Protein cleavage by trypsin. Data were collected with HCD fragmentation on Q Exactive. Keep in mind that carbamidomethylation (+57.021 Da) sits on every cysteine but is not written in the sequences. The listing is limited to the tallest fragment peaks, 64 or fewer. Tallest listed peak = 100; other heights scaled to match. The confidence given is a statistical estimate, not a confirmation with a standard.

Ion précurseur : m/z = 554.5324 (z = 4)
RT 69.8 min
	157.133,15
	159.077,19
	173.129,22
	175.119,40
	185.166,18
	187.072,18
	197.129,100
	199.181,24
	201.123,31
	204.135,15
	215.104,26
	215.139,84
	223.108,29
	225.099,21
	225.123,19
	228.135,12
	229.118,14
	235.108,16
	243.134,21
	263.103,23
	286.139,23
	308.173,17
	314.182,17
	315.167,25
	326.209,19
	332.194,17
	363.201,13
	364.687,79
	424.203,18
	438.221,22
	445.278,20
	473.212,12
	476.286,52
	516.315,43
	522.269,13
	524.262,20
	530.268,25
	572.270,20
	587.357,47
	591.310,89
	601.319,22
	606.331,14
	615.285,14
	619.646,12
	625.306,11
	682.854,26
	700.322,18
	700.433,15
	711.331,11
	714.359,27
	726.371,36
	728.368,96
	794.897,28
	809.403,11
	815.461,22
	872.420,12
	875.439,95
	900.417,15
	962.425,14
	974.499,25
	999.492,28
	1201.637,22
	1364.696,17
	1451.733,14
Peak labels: y(1) 175.12, y(4) 476.29, y(5) 591.31, y(6) 728.37, y(6)²⁺ 364.69, y(7) 875.44, y(7)²⁺ 438.22, y(8) 974.50, y(9)³⁺ 363.20, y(11) 1201.64, y(11)²⁺ 601.32, y(12) 1364.70, y(12)²⁺ 682.85, y(13) 1451.73, y(13)²⁺ 726.37, y(14)²⁺ 794.90, y(14)³⁺ 530.27, y(17)³⁺ 625.31, b(2) 243.13, b(2)-H2O 225.12, a(2) 215.14, int DA-CO 159.08, int VT-CO 173.13, int DA 187.07, int VT 201.12, int VD 215.10, int HS 225.10, int GGL 228.14, int VDA 286.14, int AVH 308.17
Shortlist:
#1 ELVDAVHSYGGLVFHDVTTR (0.99)
Mods: none
Molecular formula: C99H151N27O31
Theoretical neutral mass: 2214.1069 Da
Matched intensity: 58%
Backbone bonds with an ion: 13 of 19
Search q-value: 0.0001
Neutral mass: 2214.100 Da